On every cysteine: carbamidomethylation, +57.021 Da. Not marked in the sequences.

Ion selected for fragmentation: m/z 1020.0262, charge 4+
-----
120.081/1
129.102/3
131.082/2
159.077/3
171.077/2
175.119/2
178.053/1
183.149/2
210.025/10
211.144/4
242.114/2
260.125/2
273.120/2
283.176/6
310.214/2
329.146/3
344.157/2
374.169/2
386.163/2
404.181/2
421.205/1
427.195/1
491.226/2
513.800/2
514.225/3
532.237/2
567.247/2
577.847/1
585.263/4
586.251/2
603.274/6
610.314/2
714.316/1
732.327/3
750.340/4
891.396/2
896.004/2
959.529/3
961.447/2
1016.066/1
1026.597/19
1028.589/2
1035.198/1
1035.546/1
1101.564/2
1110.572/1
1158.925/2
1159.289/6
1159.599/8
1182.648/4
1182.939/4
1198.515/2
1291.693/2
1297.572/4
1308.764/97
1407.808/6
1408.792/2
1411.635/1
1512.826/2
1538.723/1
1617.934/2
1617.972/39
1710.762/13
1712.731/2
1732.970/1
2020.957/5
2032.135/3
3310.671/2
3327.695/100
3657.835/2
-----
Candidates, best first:
  SATSGQAFPQCVFDHWQVIQGDPLVPGKPQEIVLATR: 90%
Molecular formula: C183H282N50O54S
Mass error: +4.4 ppm
Cleavages seen: 12 of 36
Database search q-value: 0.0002
From protein: Eukaryotic translation elongation factor 2, putative (ACA1_220140, L8GT20)
Position in protein: 784-820
Residues the ladder does not order: S1-A2, S4-G5, P9-I19, Q20-D22, P23-V25, P26-G27, P29-T36
Fragment matches: y1 = 175.119, y9 = 1026.597, y9^2+ = 513.800, y10^2+ = 577.847, y12 = 1308.764, y15 = 1617.972, y18^2+ = 959.529, y29 = 3327.695, y30^3+ = 1158.925, b2 = 159.077, b3 = 260.125, b5 = 404.181, b6 = 532.237, b7 = 603.274, b8 = 750.340, y29-NH3 = 3310.671, b3-H2O = 242.114, b4-H2O = 329.146, b5-H2O = 386.163, b6-H2O = 514.225, b7-H2O = 585.263, b7-NH3 = 586.251, b8-H2O = 732.327, a2 = 131.082, int. PL-CO = 183.149, int. PL = 211.144, int. SGQ = 273.120, int. PGK = 283.176, int. PLV = 310.214, int. SGQA = 344.157, int. TSGQ = 374.169, imm(F) = 120.081

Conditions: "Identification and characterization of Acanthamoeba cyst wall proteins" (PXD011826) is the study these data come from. Sample: Acanthamoeba castellanii str. Neff. Sample conditions: strain: Neff; material: purified mature cyst walls. Peptides were generated by digestion with trypsin.